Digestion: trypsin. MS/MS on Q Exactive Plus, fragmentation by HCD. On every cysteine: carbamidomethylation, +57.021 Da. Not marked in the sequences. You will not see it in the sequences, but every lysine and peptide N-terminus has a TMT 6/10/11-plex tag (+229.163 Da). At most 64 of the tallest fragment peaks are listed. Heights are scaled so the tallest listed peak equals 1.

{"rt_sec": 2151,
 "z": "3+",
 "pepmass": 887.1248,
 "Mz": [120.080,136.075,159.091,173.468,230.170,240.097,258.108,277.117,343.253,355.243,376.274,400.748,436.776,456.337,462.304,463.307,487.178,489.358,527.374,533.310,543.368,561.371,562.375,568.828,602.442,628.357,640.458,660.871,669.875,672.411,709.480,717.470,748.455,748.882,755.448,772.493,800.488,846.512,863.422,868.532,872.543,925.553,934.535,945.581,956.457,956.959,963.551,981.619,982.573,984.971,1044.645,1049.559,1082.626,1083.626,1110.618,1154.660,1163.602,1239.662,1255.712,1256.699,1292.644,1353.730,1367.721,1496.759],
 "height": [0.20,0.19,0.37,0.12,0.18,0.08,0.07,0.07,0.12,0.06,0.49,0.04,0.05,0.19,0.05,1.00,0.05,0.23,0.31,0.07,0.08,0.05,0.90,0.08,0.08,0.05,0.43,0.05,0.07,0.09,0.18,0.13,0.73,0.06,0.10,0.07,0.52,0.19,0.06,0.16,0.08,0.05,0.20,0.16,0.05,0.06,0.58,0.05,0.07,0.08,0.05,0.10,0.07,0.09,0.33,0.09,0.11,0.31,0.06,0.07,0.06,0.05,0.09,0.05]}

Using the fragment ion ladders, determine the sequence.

Precursor m/z = 887.1248, charge = 3+, neutral mass = 2658.353 Da.

y ladder, read from the C-terminal end, beginning with water plus a proton (19.018):
y1 376.274: +357.256 = K(+229.16)
y2 463.307: +87.033 = S
y3 562.375: +99.068 = V
y4 748.455: +186.080 = W
y5 934.535: +186.080 = W
y6 1049.559: +115.024 = D
y7 1163.602: +114.043 = N
y8 1292.644: +129.042 = E
MH+ - last y ion: 1366.72 = unidentified residues

The b series is read from the N-terminus and starts from a proton (1.007):
b1 343.253: +342.246 = L/I with the terminal +229.16
b2 456.337: +113.084 = L/I
b3 527.374: +71.037 = A
b4 640.458: +113.084 = L/I
b5 800.488: +160.030 = C(+57.02)
b6 963.551: +163.063 = Y
b7 1110.618: +147.067 = F
b8 1239.662: +129.044 = E
b9 1367.721: +128.059 = Q
b10 1496.759: +129.038 = E

The sequence assigned to this spectrum is LIAICYFEQENDWWVSK, and its computed mass is 2658.356 Da. Telling L from I takes more than these masses.

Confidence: 0.99
Fragment matches:
120.08 → imm F
136.08 → imm Y
159.09 → imm W
230.17 → intact tag
240.10 → int(EQ-H2O)
258.11 → int(EQ)
277.12 → int(FE)
343.25 → b1
376.27 → y1
456.34 → b2
463.31 → y2
487.18 → int(QEND)
527.37 → b3
562.38 → y3
640.46 → b4
748.46 → y4
772.49 → a5
800.49 → b5
934.54 → y5
963.55 → b6
1049.56 → y6
1082.63 → a7
1083.63 → a7 iso1
1110.62 → b7
1163.60 → y7
1239.66 → b8
1292.64 → y8
1367.72 → b9
1496.76 → b10